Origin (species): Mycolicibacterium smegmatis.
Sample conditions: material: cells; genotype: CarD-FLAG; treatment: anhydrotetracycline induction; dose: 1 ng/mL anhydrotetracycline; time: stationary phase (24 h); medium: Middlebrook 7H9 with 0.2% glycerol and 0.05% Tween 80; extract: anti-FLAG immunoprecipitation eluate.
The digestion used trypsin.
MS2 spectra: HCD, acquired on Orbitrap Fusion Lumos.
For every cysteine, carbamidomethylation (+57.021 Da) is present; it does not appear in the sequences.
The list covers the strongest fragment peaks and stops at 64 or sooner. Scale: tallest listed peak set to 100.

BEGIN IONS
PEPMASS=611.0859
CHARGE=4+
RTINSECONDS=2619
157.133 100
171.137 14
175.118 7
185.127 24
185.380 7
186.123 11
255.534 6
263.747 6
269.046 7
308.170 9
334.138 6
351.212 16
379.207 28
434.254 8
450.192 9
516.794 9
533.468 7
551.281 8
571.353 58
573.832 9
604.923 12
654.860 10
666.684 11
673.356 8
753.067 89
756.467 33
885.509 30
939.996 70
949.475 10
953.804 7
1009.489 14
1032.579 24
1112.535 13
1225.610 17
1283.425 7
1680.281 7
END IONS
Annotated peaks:
m/z 175.12: y1
m/z 571.35: y5
m/z 756.47: y7
m/z 885.51: y8
m/z 1032.58: y9
m/z 516.79: y9^2
m/z 654.86: y11^2
m/z 940.00: y17^2
m/z 753.07: y21^3
m/z 185.13: b2
m/z 434.25: y8-18^2
m/z 157.13: a2
m/z 186.12: int GK
m/z 308.17: int GIH
m/z 334.14: int FEG
m/z 379.21: int AGIH
Peptide: AIAGIHPIDSGTYLFEGKPVTVR (0.90)
PTMs: none | Molecular formula: C112H177N29O32 | Matched intensity: 73% | Bonds covered: 8 of 22 | From protein: Sugar ABC transporter ATP-binding protein (MSMEI_5859, I7G9N4) | Measured neutral mass: 2440.314 Da | Order not shown by the fragments: A1-I2, A3-H6, P7-T12, Y13-L14, G17-K18, P19-V22